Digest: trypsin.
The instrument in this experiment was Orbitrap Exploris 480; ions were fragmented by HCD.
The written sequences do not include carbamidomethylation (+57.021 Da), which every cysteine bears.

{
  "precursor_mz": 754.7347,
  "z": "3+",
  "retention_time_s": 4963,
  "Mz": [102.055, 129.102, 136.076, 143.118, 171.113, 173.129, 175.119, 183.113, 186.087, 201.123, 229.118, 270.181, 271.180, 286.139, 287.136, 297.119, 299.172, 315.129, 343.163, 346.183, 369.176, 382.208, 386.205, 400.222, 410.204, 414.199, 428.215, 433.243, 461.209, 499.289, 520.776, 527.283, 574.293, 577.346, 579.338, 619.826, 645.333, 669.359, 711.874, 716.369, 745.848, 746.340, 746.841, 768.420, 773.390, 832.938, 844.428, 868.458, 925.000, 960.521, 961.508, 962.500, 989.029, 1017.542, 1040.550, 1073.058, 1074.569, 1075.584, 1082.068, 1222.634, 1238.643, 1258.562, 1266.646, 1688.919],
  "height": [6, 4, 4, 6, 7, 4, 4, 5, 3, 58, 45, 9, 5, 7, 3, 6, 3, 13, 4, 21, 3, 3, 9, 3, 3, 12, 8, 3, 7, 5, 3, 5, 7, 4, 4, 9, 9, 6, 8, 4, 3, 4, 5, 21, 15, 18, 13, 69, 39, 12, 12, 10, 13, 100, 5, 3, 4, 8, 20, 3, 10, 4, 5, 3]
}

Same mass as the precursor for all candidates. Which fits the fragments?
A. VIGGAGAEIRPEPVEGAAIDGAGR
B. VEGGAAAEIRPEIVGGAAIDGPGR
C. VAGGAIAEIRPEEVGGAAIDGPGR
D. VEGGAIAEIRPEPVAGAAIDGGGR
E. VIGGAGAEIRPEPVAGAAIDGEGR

The peptide is VEGGAIAEIRPEPVAGAAIDGGGR (D).

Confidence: 0.99
Marked peaks:
* 1017.542 = y22++
* 868.458 = y18++
* 201.123 = a2+
* 229.118 = b2+
* 925.000 = y19++
* 768.420 = y16++
* 346.183 = y4+
* 1082.068 = y23++
* 832.938 = y17++
* 773.390 = y9+
* 315.129 = internal EGGA
* 844.428 = y10+
* 989.029 = y21++
* 960.521 = y20++
* 414.199 = b5+
* 386.205 = a5+
* 645.333 = y7+
* 1075.584 = b11-H2O+
* 711.874 = y15++
* 286.139 = b3+
* 171.113 = internal VA
* 461.209 = y5+
* 574.293 = y6+
* 102.055 = immonium E
* 143.118 = internal VA-CO
* 1040.550 = y12+
* 499.289 = a6+
* 1266.646 = y14+
* 527.283 = b6+
* 175.119 = y1+
* 343.163 = b4+
* 716.369 = y8+
* 186.087 = internal GGA
* 520.776 = y12++
* 299.172 = internal GGAI
* 1222.634 = b12+
* 1073.058 = y23-H2O++